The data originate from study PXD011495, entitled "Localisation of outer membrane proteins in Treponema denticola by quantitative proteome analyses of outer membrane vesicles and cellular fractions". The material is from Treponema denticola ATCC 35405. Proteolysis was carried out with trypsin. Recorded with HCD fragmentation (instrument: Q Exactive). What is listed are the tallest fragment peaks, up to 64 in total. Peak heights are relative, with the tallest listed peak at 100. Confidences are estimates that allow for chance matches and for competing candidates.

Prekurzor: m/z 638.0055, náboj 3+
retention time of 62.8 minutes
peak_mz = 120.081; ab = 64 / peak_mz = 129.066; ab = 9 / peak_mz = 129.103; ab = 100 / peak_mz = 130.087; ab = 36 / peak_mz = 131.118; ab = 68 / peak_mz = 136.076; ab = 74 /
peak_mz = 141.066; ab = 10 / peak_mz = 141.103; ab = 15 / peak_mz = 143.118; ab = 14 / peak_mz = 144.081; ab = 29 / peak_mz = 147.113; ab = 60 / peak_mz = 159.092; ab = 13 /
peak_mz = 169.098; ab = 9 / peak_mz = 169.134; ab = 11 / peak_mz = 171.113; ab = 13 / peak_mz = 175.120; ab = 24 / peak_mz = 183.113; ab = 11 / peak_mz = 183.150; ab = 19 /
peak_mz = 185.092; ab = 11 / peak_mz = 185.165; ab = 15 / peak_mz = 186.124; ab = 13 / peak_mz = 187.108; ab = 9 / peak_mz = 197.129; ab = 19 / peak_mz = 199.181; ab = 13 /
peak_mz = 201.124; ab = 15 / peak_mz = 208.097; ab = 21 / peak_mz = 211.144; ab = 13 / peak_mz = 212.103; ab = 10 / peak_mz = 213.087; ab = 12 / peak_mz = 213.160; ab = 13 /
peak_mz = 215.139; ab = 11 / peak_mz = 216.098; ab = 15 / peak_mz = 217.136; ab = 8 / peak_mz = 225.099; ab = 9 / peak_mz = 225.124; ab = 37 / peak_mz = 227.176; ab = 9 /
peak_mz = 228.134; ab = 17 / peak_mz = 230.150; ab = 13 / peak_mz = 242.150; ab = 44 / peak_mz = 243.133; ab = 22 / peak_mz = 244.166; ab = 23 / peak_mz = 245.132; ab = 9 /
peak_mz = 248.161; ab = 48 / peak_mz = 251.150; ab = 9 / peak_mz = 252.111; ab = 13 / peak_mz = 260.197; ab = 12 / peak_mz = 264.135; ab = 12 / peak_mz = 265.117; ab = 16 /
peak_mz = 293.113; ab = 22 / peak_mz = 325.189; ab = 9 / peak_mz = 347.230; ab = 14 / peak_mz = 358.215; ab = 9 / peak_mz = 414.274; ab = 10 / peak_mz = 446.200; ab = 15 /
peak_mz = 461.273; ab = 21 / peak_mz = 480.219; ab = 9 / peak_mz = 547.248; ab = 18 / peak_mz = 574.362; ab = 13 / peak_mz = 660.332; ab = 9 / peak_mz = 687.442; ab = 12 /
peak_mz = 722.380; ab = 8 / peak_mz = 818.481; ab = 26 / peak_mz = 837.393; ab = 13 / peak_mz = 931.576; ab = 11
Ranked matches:
1) LQTNGTDNHLMLINVTK | 99%
Mods: none
Chemical formula: C81H138N24O27S
Theoretical neutral mass: 1910.9884 Da
Bonds covered: 8 of 16
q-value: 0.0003
From protein: Serine hydroxymethyltransferase (glyA, Q73JA7)
Neutral mass: 1910.995 Da
Stretches of unproven order: L1-Q2, T3-L10
Identified fragments:
y1-H2O+: 129.103
y1-NH3+: 130.087
y1+: 147.113
b2-NH3+: 225.124
y2-H2O+: 230.150
b2+: 242.150
y2+: 248.161
b3-H2O+: 325.189
y3+: 347.230
int(LML): 358.215
y4+: 461.273
int(DNHL): 480.219
y5+: 574.362
y6+: 687.442
y7+: 818.481